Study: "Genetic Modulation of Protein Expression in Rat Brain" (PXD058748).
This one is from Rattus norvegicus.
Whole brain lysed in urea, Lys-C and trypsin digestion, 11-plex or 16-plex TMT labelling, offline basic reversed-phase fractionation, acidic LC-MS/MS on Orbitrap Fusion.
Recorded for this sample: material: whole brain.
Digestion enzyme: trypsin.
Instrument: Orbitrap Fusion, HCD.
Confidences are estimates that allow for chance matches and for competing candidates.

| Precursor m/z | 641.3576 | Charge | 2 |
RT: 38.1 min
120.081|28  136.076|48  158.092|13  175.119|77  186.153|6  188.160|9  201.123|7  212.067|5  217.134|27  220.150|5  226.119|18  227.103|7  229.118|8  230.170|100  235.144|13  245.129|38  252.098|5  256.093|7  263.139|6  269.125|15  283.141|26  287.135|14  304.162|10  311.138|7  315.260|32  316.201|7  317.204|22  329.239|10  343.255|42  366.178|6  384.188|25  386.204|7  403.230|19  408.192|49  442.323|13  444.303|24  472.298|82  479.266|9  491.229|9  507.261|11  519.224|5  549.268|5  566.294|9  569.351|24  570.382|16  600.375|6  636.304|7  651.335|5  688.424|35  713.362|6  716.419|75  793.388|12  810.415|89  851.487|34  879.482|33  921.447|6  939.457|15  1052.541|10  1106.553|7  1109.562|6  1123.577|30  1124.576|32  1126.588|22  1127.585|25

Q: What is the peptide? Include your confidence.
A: (tmt)-LEPFYVER, 0.99

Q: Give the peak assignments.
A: 175.119: y1, 304.162: y2, 403.230: y3, 566.294: y4, 713.362: y5, 810.415: y6, 939.457: y7, 343.255: b1, 472.298: b2, 569.351: b3, 716.419: b4, 879.482: b5, 158.092: y1-NH3, 287.135: y2-NH3, 386.204: y3-NH3, 549.268: y4-NH3, 793.388: y6-NH3, 921.447: y7-H2O, 315.260: a1, 444.303: a2, 688.424: a4, 851.487: a5, 201.123: int. VE-CO, 217.134: int. PF-CO, 227.103: int. EP, 229.118: int. VE, 235.144: int. YV-CO, 245.129: int. PF, 263.139: int. YV, 311.138: int. FY, 408.192: int. PFY, 507.261: int. PFYV, 636.304: int. PFYVE, 120.081: immonium F, 136.076: immonium Y, 230.170: whole tag